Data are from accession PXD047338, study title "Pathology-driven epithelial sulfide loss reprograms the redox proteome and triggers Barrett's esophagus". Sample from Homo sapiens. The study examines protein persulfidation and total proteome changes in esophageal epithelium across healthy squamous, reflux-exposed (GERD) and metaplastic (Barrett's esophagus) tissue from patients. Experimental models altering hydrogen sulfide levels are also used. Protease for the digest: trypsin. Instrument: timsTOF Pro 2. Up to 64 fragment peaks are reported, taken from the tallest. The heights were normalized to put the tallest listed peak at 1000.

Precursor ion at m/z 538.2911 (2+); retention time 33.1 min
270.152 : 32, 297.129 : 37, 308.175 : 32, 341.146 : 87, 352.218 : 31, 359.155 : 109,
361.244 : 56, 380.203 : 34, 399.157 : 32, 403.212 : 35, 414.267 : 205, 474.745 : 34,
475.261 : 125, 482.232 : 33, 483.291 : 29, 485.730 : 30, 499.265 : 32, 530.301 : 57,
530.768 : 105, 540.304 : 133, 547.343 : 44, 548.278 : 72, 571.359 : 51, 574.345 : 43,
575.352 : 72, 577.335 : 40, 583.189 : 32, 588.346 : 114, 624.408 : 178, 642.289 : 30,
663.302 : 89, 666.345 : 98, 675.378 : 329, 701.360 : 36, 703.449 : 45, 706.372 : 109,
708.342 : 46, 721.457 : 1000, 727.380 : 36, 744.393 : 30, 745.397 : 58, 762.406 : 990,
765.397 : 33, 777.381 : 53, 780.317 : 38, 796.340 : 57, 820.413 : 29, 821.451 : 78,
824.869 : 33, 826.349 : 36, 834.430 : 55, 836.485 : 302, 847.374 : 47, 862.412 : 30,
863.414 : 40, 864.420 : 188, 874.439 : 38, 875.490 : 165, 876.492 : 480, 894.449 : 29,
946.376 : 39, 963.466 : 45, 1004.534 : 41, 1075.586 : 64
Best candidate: AELSSLQTAR (very high)
Formula: C44H78N14O17; Precursor error: +0.7 ppm; Share of listed intensity explained: 27%; From protein: Myosin-14 (MYH14, Q7Z406); Protein positions: 1255-1264; Species: Homo sapiens; Observed mass: 1074.568 Da
What each peak is: 475.261 y4; 588.346 y5; 675.378 y6; 762.406 y7; 875.490 y8; 1004.534 y9; 744.393 y7-18